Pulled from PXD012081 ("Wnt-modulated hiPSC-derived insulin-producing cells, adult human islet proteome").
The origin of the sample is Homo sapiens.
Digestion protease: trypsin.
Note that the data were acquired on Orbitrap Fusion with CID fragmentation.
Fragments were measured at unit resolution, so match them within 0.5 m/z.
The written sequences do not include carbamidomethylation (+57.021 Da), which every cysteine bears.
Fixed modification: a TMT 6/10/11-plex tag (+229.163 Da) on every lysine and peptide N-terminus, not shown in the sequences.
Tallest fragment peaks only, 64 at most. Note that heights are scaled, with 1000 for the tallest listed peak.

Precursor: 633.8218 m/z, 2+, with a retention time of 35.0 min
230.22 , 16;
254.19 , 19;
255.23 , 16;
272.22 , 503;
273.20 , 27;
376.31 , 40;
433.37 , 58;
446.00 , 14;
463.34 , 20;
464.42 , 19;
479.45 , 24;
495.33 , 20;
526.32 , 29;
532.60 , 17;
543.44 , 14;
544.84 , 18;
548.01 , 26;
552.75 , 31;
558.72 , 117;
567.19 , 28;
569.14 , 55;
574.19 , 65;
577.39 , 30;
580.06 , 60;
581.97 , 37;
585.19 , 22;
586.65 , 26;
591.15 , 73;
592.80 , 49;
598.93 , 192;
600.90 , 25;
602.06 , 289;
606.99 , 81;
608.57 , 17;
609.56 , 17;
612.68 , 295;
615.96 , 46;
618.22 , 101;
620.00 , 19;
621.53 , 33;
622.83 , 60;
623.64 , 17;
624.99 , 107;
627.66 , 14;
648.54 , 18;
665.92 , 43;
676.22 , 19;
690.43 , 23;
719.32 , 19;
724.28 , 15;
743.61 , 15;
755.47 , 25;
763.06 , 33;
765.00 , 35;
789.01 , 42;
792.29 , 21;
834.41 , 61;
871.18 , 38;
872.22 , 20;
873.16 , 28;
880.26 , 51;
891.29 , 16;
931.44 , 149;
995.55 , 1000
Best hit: LQM[+15.9949]FDDPR (fairly high)
Mods: oxidation on M3
Chemical formula: C52[13C]4H88N13[15N]O17S
Share of listed intensity explained: 38%
Cleavages seen: 2 of 7
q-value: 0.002
Protein match: Kinesin-like protein KIF11 (KIF11, P52732)
Residues: 182-189
Peak assignments: b6 995.55 | y2 272.22 | prec-H2O²⁺ 624.99 | b3 618.22